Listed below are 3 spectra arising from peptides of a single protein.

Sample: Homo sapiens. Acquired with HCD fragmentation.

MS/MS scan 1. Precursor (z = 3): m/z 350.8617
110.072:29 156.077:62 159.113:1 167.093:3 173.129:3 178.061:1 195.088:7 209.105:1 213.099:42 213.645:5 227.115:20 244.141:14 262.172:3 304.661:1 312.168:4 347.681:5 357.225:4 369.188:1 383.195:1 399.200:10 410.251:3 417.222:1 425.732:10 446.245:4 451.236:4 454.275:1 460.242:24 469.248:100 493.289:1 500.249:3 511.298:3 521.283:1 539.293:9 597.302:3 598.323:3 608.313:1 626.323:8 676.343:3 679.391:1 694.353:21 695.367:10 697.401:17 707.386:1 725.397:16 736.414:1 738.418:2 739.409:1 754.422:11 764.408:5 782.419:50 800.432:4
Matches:
1. ISRPPTSVGH (0.99)
Peak labels: [(110.072, "imm H"), (156.077, "y1"), (173.129, "a2"), (195.088, "y2-18"), (213.099, "y2"), (244.141, "internal SR"), (312.168, "y3"), (347.681, "y7^2"), (357.225, "b3"), (383.195, "internal PPTS"), (399.200, "y4"), (417.222, "y8-17^2"), (425.732, "y8^2"), (454.275, "b4"), (460.242, "y9-18^2"), (469.248, "y9^2"), (500.249, "y5"), (597.302, "y6"), (676.343, "y7-18"), (694.353, "y7"), (739.409, "b7")]

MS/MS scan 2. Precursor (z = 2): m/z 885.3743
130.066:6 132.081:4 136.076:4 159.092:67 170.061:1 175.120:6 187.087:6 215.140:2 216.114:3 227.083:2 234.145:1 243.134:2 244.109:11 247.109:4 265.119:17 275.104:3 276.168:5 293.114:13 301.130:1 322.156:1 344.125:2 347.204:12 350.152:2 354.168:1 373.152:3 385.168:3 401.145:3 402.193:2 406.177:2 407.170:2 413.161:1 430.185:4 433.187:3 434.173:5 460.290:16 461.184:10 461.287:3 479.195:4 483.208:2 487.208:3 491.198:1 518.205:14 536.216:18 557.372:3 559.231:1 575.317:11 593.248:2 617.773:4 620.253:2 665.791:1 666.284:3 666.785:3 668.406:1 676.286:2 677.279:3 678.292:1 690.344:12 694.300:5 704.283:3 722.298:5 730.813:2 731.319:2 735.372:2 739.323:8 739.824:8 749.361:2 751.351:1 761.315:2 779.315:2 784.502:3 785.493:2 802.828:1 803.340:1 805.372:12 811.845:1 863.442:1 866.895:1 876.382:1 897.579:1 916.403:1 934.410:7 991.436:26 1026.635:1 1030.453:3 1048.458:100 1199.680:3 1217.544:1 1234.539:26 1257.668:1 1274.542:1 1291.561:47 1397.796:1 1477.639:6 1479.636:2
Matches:
1. EYWGWGGEDDDIATR (0.99)
Peak labels: [(136.076, "imm Y"), (159.092, "imm W"), (175.120, "y1"), (216.114, "internal WG-28"), (244.109, "internal WG"), (265.119, "a2"), (275.104, "b2-18"), (276.168, "y2"), (293.114, "b2"), (301.130, "internal GWG"), (322.156, "internal YW-28"), (347.204, "y3"), (350.152, "internal YW"), (407.170, "internal YWG"), (460.290, "y4"), (461.184, "b3-18"), (479.195, "b3"), (487.208, "internal WGWG"), (518.205, "b4-18"), (536.216, "b4"), (575.317, "y5"), (593.248, "internal YWGW"), (617.773, "y11^2"), (690.344, "y6"), (694.300, "a5"), (704.283, "b5-18"), (722.298, "b5"), (730.813, "y13-17^2"), (731.319, "y13-17^2 iso1"), (739.323, "y13^2"), (739.824, "y13^2 iso1"), (779.315, "b6"), (805.372, "y7"), (811.845, "y14-18^2"), (916.403, "y8-18"), (934.410, "y8"), (991.436, "y9"), (1030.453, "y10-18"), (1048.458, "y10"), (1234.539, "y11"), (1274.542, "y12-17"), (1291.561, "y12"), (1477.639, "y13")]

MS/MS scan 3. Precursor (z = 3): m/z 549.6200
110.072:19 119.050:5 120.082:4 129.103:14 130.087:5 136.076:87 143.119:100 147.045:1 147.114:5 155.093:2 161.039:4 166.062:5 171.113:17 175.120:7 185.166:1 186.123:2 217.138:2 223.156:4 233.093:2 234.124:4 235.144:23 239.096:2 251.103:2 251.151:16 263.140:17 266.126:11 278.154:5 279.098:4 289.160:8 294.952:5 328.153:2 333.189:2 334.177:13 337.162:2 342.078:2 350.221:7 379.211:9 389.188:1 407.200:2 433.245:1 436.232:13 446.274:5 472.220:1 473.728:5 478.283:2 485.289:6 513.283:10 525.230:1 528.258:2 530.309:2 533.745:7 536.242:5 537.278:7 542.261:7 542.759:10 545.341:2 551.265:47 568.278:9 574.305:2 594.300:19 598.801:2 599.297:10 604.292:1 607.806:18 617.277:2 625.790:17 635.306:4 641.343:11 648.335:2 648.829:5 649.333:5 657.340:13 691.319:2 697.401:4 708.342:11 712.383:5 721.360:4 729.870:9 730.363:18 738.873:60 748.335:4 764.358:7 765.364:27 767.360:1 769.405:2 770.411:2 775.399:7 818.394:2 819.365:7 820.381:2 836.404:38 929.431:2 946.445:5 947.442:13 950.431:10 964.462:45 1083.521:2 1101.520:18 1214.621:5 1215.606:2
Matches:
1. GIYVIHQAGNGTFNR (0.99)
Peak labels: [(110.072, "imm H"), (120.082, "imm F"), (136.076, "imm Y"), (143.119, "a2"), (171.113, "b2"), (175.120, "y1"), (223.156, "internal IH-28"), (235.144, "internal YV-28"), (251.151, "internal IH"), (263.140, "internal YV"), (266.126, "internal HQ"), (289.160, "y2"), (333.189, "b6-18^2"), (334.177, "b3"), (337.162, "internal HQA"), (350.221, "internal VIH"), (379.211, "internal IHQ"), (433.245, "b4"), (436.232, "y3"), (473.728, "y9-18^2"), (513.283, "internal YVIH"), (537.278, "y4"), (542.261, "y10-18^2"), (542.759, "y10-18^2 iso1"), (551.265, "y10^2"), (594.300, "y5"), (598.801, "y11-18^2"), (599.297, "y11-17^2"), (607.806, "y11^2"), (648.335, "y12-18^2"), (648.829, "y12-17^2"), (649.333, "y12-17^2 iso1"), (657.340, "y12^2"), (691.319, "y6-17"), (708.342, "y6"), (729.870, "y13-18^2"), (730.363, "y13-17^2"), (738.873, "y13^2"), (748.335, "y7-17"), (765.364, "y7"), (818.394, "y8-18"), (836.404, "y8"), (946.445, "y9-18"), (947.442, "y9-17"), (964.462, "y9"), (1101.520, "y10")]

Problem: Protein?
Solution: Beta-1,4-galactosyltransferase 3 (B4GALT3, O60512).

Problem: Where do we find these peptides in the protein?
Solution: GIYVIHQAGNGTFNR (157-171), EYWGWGGEDDDIATR (254-268), ISRPPTSVGH (276-285).

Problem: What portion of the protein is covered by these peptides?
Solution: Coverage: 40 of 393 residues, 10%.